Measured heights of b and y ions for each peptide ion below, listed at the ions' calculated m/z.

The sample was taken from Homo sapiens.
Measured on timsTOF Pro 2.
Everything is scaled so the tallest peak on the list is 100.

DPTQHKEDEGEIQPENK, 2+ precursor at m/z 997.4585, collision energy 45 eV
487.251[81] "y4"
579.252[100] "b5"
728.394[58] "y6"
857.436[9] "y7"
1266.523[22] "b11"

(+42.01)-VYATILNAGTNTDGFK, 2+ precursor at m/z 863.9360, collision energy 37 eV
477.234[100] "b4"
590.318[13] "b5"
703.403[60] "b6"
782.368[46] "y7"
1024.469[42] "y10"
1137.553[26] "y11"
1250.638[54] "y12"

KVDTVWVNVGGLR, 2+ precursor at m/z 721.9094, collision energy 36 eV
343.198[48] "b3"
402.246[44] "y4"
444.245[42] "b4"
501.314[43] "y5"
543.314[63] "b5"
615.357[25] "y6"
714.426[100] "y7"
729.393[21] "b6"
828.461[32] "b7"
900.505[41] "y8"
999.573[25] "y9"
1041.573[17] "b9"
1100.621[54] "y10"
1215.648[41] "y11"
1314.716[8] "y12"

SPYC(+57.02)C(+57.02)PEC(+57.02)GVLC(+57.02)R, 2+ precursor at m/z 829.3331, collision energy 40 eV
348.155[69] "b3"
448.234[98] "y3"
508.186[52] "b4"
604.324[63] "y5"
668.217[34] "b5"
764.354[37] "y6"
893.397[5] "y7"
894.312[38] "b7"
990.450[100] "y8"
1054.343[25] "b8"
1111.364[37] "b9"
1150.480[76] "y9"
1210.433[20] "b10"
1310.511[19] "y10"

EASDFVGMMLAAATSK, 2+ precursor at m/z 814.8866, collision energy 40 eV
403.146[100] "b4"
477.267[83] "y5"
550.214[94] "b5"
649.283[88] "b6"
661.388[55] "y7"
792.428[79] "y8"
923.469[54] "y9"
968.385[82] "b9"
980.490[99] "y10"
1226.627[85] "y12"
1341.654[10] "y13"
1428.686[74] "y14"

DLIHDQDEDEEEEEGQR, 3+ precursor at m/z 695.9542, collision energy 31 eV
360.199[35] "y3"
419.190[29] "b7^2+"
479.261[30] "b4"
483.712[100] "b8^2+"
489.242[78] "y4"
541.225[38] "b9^2+"
594.288[15] "b5"
605.747[32] "b10^2+"
618.284[72] "y5"
670.268[35] "b11^2+"
722.347[33] "b6"
734.789[36] "b12^2+"
747.327[51] "y6"
837.374[56] "b7"
872.830[29] "y14^2+"
876.369[24] "y7"
966.416[23] "b8"
1005.412[14] "y8"
1081.443[29] "b9"
1120.439[24] "y9"
1210.486[36] "b10"
1339.528[12] "b11"

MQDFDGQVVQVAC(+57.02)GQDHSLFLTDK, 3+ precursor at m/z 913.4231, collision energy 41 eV
260.106[100] "b2"
262.140[39] "y2"
375.133[91] "b3"
476.271[81] "y4"
522.202[57] "b4"
623.340[61] "y5"
637.229[56] "b5"
694.250[36] "b6"
710.830[46] "y12^2+"
736.424[34] "y6"
746.348[45] "y13^2+"
795.883[69] "y14^2+"
822.309[80] "b7"
823.456[38] "y7"
859.912[57] "y15^2+"
909.446[54] "y16^2+"
921.377[34] "b8"
958.980[68] "y17^2+"
960.515[78] "y8"
1023.010[70] "y18^2+"
1051.520[98] "y19^2+"
1075.542[45] "y9"
1109.034[64] "y20^2+"
1240.082[43] "y22^2+"
1260.622[28] "y11"
1304.111[35] "y23^2+"
1420.653[35] "y12"
1491.690[41] "y13"
1590.758[14] "y14"

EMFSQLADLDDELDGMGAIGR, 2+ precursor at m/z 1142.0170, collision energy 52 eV
261.090[51] "b2"
408.159[65] "b3"
416.262[76] "y4"
473.283[41] "y5"
623.249[77] "b5"
661.345[100] "y7"
736.333[42] "b6"
776.372[50] "y8"
889.456[76] "y9"
922.398[57] "b8"
1018.499[51] "y10"
1035.482[87] "b9"
1133.526[7] "y11"
1150.509[30] "b10"
1248.552[44] "y12"
1361.637[40] "y13"
1476.663[53] "y14"
1547.701[18] "y15"

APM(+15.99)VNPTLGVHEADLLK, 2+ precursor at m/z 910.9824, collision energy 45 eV
415.201[59] "b4"
488.308[100] "y4"
529.244[65] "b5"
626.297[34] "b6"
688.388[42] "y6"
727.344[41] "b7"
825.446[32] "y7"
981.536[67] "y9"
1094.620[57] "y10"
1133.577[52] "b11"
1292.721[39] "y12"
1406.764[16] "y13"

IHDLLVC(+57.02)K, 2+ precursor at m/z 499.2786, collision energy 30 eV
251.150[79] "b2"
307.143[70] "y2"
366.177[57] "b3"
406.212[73] "y3"
479.261[98] "b4"
519.296[100] "y4"
592.345[39] "b5"
632.380[27] "y5"
691.414[55] "b6"
747.407[52] "y6"

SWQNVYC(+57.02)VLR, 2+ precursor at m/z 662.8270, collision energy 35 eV
274.119[34] "b2"
288.203[36] "y2"
387.271[55] "y3"
402.177[61] "b3"
547.302[68] "y4"
615.289[12] "b5"
710.365[98] "y5"
778.352[26] "b6"
809.434[45] "y6"
923.477[46] "y7"
1051.535[100] "y8"

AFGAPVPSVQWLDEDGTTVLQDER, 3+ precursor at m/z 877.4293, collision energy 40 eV
276.134[60] "b3"
304.162[40] "y2"
347.171[39] "b4"
419.188[36] "y3"
430.727[67] "y7^2+"
444.224[35] "b5"
509.762[37] "y9^2+"
543.293[100] "b6"
547.247[55] "y4"
640.345[22] "b7"
660.331[89] "y5"
727.377[60] "b8"
759.400[25] "y6"
826.446[33] "b9"
838.892[40] "y14^2+"
860.447[46] "y7"
952.455[41] "y16^2+"
954.504[32] "b10"
961.495[37] "y8"
1018.516[51] "y9"
1044.498[20] "y18^2+"
1133.543[46] "y10"
1140.584[33] "b11"
1142.558[40] "y20^2+"
1262.586[28] "y11"
1377.613[30] "y12"
1490.697[18] "y13"
1497.737[16] "b14"

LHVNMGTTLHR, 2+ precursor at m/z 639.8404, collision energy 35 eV
251.150[48] "b2"
350.219[45] "b3"
526.310[100] "y4"
627.357[23] "y5"
684.379[57] "y6"
815.419[48] "y7"
929.462[52] "y8"
1028.531[19] "y9"

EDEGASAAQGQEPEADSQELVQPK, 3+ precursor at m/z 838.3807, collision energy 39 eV
244.166[69] "y2"
372.224[40] "y3"
431.141[20] "b4"
502.178[65] "b5"
584.377[27] "y5"
660.247[61] "b7"
670.838[100] "y12^2+"
713.419[36] "y6"
731.284[49] "b8"
735.360[47] "y13^2+"
841.478[44] "y7"
859.343[15] "b9"
916.364[26] "b10"
928.510[51] "y8"
1043.537[24] "y9"
1044.423[37] "b11"
1114.574[25] "y10"
1173.465[33] "b12"
1243.616[16] "y11"
1340.669[18] "y12"
1469.712[39] "y13"